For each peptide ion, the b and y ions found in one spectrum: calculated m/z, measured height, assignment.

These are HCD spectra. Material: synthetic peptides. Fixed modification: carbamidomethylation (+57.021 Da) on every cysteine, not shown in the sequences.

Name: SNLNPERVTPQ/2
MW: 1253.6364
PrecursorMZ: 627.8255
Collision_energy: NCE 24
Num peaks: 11
202.082 25 b2
244.129 100 y2
315.166 18 b3
345.177 7 y3
429.209 18 b4
506.265 4 b9²⁺
527.288 7 y9²⁺
826.442 54 y7
910.474 7 b8
940.485 18 y8
1011.522 54 b9

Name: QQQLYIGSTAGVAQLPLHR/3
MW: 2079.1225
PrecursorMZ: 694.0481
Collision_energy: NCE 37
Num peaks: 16
175.119 62 y1
257.124 25 b2
312.178 9 y2
385.183 9 b3
498.267 8 b4
522.315 100 y4
635.399 27 y5
661.330 14 b5
763.457 39 y6
834.494 90 y7
918.468 8 b8
933.563 15 y8
990.584 47 y9
1061.621 17 y10
1162.669 9 y11
1306.723 11 y13

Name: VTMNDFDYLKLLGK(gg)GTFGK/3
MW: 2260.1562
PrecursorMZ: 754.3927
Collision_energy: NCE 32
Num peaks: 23
147.113 18 y1
201.123 64 b2
204.134 26 y2
351.203 27 y3
446.207 4 b4
452.250 15 y4
509.272 36 y5
581.851 14 y10²⁺
638.393 12 y11²⁺
719.924 26 y12²⁺
751.410 15 y6
777.438 19 y13²⁺
808.431 100 y7
850.972 38 y14²⁺
908.486 37 y15²⁺
921.515 82 y8
965.507 95 y16²⁺
1031.027 80 y17²⁺
1034.599 62 y9
1081.551 49 y18²⁺
1162.694 40 y10
1275.778 19 y11
1438.842 9 y12

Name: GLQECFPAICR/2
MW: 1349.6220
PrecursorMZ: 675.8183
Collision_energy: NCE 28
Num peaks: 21
171.113 15 b2
175.119 5 y1
299.171 19 b3
308.665 3 y5²⁺
335.150 22 y2
382.200 1 y6²⁺
428.214 10 b4
448.234 7 y3
462.215 2 y7²⁺
519.271 7 y4
588.245 5 b5
590.766 14 y9²⁺
616.324 100 y5
647.308 2 y10²⁺
735.313 7 b6
763.392 42 y6
903.403 1 b8
923.423 58 y7
1016.487 3 b9
1052.465 65 y8
1180.524 8 y9

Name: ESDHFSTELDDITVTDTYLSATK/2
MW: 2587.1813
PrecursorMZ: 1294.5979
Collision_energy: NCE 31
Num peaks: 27
147.113 20 y1
248.160 53 y2
319.198 35 y3
406.230 92 y4
469.168 90 b4
519.314 40 y5
616.236 100 b5
682.377 26 y6
703.268 33 b6
783.425 47 y7
898.452 19 y8
933.358 43 b8
999.499 69 y9
1046.443 36 b9
1098.568 22 y10
1129.047 13 y20²⁺
1161.469 21 b10
1199.615 58 y11
1276.496 62 b11
1312.699 22 y12
1389.580 32 b12
1427.726 14 y13
1542.753 26 y14
1589.697 21 b14
1655.837 25 y15
1885.928 11 y17
1972.960 37 y18

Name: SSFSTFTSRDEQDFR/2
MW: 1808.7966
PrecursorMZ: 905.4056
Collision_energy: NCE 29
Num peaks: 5
175.119 6 y1
322.187 100 y2
694.315 11 y5
1116.496 11 b10
1488.624 50 b13

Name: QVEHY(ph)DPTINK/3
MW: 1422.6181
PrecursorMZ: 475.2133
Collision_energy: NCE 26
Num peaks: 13
147.113 25 y1
228.134 8 b2
261.156 37 y2
286.674 40 y5²⁺
374.240 40 y3
426.650 7 b6²⁺
465.702 3 y7²⁺
534.232 20 y8²⁺
572.340 100 y5
598.753 22 y9²⁺
648.287 17 y10²⁺
687.367 8 y6
930.397 9 y7

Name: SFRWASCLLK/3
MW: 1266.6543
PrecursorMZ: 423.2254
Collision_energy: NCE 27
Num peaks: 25
147.113 34 y1
187.144 1 y3²⁺
196.108 3 b3²⁺
235.108 8 b2
260.197 31 y2
267.159 8 y4²⁺
289.148 9 b4²⁺
310.675 67 y5²⁺
324.666 10 b5²⁺
368.182 4 b6²⁺
373.281 23 y3
391.209 18 b3
448.198 2 b7²⁺
504.740 2 b8²⁺
517.284 100 y8²⁺
533.312 40 y4
561.282 5 b9²⁺
577.288 18 b4
590.818 79 y9²⁺
620.344 87 y5
648.325 26 b5
691.381 17 y6
735.357 10 b6
895.388 6 b7
1008.472 4 b8

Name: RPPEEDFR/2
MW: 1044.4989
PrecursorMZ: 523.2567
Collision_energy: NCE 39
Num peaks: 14
175.119 16 y1
254.161 5 b2
322.187 100 y2
396.680 3 y6²⁺
437.214 2 y3
445.206 4 y7²⁺
480.257 5 b4
566.257 3 y4
609.299 7 b5
695.299 3 y5
724.326 52 b6
792.352 11 y6
871.394 3 b7
889.405 14 y7